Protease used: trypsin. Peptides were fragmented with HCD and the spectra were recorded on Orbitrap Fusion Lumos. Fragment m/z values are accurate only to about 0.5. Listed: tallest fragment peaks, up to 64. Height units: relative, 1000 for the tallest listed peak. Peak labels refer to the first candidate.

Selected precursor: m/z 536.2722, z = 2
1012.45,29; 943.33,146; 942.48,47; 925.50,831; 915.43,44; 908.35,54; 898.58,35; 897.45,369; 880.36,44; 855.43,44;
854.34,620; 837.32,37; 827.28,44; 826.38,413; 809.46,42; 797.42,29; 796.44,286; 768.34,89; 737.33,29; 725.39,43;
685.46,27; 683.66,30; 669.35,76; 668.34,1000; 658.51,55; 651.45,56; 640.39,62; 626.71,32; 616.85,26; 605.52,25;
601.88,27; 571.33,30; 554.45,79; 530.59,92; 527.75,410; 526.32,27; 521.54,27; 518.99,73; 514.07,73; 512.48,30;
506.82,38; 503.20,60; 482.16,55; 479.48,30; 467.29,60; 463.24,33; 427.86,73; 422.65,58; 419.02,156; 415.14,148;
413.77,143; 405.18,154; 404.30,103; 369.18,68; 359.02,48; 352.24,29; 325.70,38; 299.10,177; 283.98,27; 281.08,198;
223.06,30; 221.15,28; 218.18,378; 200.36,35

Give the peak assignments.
{"218.18": "y2", "404.30": "y3", "768.34": "y6", "915.43": "y7", "467.29": "b3", "668.34": "b5", "854.34": "b6", "925.50": "b7", "837.32": "b6-NH3", "908.35": "b7-NH3", "526.32": "a4", "640.39": "a5", "826.38": "a6", "897.45": "a7 or y7-H2O", "527.75": "prec-H2O 2+", "669.35": "b5 13C", "855.43": "b6 13C"}

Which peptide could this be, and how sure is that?
1. RFYSNWAK	firm

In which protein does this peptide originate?
Large ribosomal subunit protein uL3 (rpl-3, P50880), residues 117 to 124.

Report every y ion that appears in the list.
y2, y3, y6 and y7.

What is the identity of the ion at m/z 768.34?
The peak at m/z 768.34 is the ion y6, which here means the last 6 residues (YSNWAK), charge 1+.